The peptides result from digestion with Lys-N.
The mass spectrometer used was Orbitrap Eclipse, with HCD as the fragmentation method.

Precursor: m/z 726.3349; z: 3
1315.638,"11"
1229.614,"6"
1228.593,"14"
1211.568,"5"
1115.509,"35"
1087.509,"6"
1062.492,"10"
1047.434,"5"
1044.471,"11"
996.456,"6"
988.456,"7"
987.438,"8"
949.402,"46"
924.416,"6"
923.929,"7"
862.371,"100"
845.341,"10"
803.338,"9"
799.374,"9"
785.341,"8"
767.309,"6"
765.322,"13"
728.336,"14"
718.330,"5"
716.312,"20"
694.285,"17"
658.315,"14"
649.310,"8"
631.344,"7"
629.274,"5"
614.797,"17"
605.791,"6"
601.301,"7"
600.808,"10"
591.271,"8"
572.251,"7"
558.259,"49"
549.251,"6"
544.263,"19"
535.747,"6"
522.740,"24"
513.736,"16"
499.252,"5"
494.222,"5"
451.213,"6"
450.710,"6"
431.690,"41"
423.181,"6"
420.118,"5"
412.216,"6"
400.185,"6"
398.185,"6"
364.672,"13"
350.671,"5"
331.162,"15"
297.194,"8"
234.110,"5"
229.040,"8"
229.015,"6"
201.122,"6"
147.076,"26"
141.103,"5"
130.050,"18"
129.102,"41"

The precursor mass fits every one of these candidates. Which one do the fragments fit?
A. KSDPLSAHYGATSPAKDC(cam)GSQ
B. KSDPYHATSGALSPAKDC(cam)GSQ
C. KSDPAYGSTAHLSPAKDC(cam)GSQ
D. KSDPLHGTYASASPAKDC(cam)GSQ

B
The number of matched b and y ions is 13 for A, 26 for B, 17 for C and 13 for D.

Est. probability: 0.99
Assignments:
147.08 → y1+
234.11 → y2+
694.29 → y6+
765.32 → y7+
862.37 → y8+
431.69 → y8++
949.40 → y9+
1062.49 → y10+
923.93 → y18++
331.16 → b3+
591.27 → b5+
728.34 → b6+
364.67 → b6++
799.37 → b7+
400.19 → b7++
450.71 → b8++
987.44 → b9+
494.22 → b9++
1044.47 → b10+
522.74 → b10++
1115.51 → b11+
558.26 → b11++
1228.59 → b12+
614.80 → b12++
1315.64 → b13+
658.32 → b13++
130.05 → y1-NH3+
845.34 → y8-NH3+
423.18 → y8-NH3++
785.34 → y16-NH3++
513.74 → b10-H2O++
549.25 → b11-H2O++
1211.57 → b12-NH3+
605.79 → b12-H2O++
649.31 → b13-H2O++
1087.51 → a11+
201.12 → int LS
297.19 → int PAK
412.22 → int PAKD
420.12 → int DC(cam)GS
572.25 → int PAKDC(cam)
629.27 → int PAKDC(cam)G
451.21 → b8++ M+1